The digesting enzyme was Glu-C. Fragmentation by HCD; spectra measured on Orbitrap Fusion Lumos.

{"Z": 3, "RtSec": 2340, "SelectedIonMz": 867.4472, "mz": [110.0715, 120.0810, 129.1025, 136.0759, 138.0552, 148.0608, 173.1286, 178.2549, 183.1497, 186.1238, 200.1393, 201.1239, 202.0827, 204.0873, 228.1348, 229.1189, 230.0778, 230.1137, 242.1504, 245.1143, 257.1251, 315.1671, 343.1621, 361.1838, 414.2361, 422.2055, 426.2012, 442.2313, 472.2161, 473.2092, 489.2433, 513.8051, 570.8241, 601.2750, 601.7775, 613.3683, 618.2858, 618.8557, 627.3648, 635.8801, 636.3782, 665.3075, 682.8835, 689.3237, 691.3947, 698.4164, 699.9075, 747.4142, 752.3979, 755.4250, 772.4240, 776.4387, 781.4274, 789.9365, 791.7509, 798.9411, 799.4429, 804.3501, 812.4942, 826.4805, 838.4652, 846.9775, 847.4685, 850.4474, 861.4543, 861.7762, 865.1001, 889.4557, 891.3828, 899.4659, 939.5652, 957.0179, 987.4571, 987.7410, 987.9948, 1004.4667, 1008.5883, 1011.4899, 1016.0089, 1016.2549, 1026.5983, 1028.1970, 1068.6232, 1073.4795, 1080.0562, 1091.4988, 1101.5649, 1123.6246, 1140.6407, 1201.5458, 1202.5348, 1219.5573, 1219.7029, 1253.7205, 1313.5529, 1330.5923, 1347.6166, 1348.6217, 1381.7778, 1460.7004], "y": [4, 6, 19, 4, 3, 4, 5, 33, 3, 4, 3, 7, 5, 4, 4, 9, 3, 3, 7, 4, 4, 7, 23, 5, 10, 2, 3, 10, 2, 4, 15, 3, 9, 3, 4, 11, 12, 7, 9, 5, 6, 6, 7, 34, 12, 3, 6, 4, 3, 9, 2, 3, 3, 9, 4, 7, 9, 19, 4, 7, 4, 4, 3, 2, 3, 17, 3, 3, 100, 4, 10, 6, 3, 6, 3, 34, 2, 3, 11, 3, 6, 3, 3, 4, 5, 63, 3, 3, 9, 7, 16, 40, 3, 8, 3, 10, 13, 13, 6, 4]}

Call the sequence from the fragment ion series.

The precursor sits at m/z 867.4472 with charge 3+, so the neutral mass is 2599.320 Da.

The y series goes from the C-terminus, and its starting value is water plus a proton (19.018):
y1 148.0608: +129.0430 = E
y3 361.1838: +213.1230 = tentatively G + R, or N + V, order unknown
y4 489.2433: +128.0595 = Q
y5 618.2858: +129.0425 = E
y6 689.3237: +71.0379 = A
y7 804.3501: +115.0264 = D
y8 891.3828: +87.0327 = S
y9 1004.4667: +113.0839 = L/I
y10 1091.4988: +87.0321 = S
y11 1219.5573: +128.0585 = Q
y12 1347.6166: +128.0593 = Q
y13 1460.7004: +113.0838 = L/I
From the last y ion to the intact peptide (MH+): 1139.63 = a stretch of undetermined residues

b series, read from the N-terminus, starting from a proton (1.007):
b2 229.1189: +228.1116 = tentatively D + L/I, or E + V, or M + P, order unknown
b3 343.1621: +114.0432 = N
b4 442.2313: +99.0692 = V
b6 698.4164: +256.1851 = a gap consistent with K + K
b7 826.4805: +128.0641 = Q
b8 939.5652: +113.0847 = L/I
b9 1026.5983: +87.0331 = S
b10 1140.6407: +114.0424 = N
b11 1253.7205: +113.0798 = L/I
b12 1381.7778: +128.0573 = Q

Together the steps give (228.1116 Da)NV(256.1851 Da)QLSNLQQSLSDAEQ(213.1230 Da)E, with each open stretch written as its mass. L = Leu or Ile.

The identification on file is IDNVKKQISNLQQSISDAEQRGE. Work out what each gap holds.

ID accounts for the 228.1116 gap (calc. 228.111).
KK accounts for the 256.1851 gap (calc. 256.190).
RG accounts for the 213.1230 gap (calc. 213.123).
Calculated mass 2599.320 Da; observed 2599.320 Da.

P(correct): 99%
Fragment assignments: 148.0608: y1 +E; 361.1838: y3 +RG; 489.2433: y4 +Q; 618.2858: y5 +E; 689.3237: y6 +A; 804.3501: y7 +D; 891.3828: y8 +S; 1004.4667: y9 +I; 1091.4988: y10 +S; 1219.5573: y11 +Q; 1347.6166: y12 +Q; 1460.7004: y13 +L; 1016.0089: y18^2; 1080.0562: y19^2 +K; 229.1189: b2 +ID; 343.1621: b3 +N; 442.2313: b4 +V; 698.4164: b6 +KK; 826.4805: b7 +Q; 939.5652: b8 +I; 1026.5983: b9 +S; 513.8051: b9^2; 1140.6407: b10 +N; 570.8241: b10^2; 1253.7205: b11 +L; 627.3648: b11^2; 1381.7778: b12 +Q; 691.3947: b12^2; 755.4250: b13^2 +Q; 798.9411: b14^2 +S; 472.2161: y4-17; 1073.4795: y10-18; 1201.5458: y11-18; 1202.5348: y11-17; 601.2750: y11-18^2; 1330.5923: y12-17; 665.3075: y12-18^2; 1008.5883: b9-18; 618.8557: b11-17^2; 682.8835: b12-17^2; 789.9365: b14-18^2; 846.9775: b15-17^2; 201.1239: a2; 315.1671: a3; 414.2361: a4; 861.4543: precursor-18^3; 861.7762: precursor-17^3; 200.1393: int(NL-28); 202.0827: int(SN); 228.1348: int(NL); 230.0778: int(DN); 242.1504: int(QI); 257.1251: int(QQ); 601.7775: y11-18^2 iso1; 799.4429: b14^2 iso1; 1348.6217: y12 iso1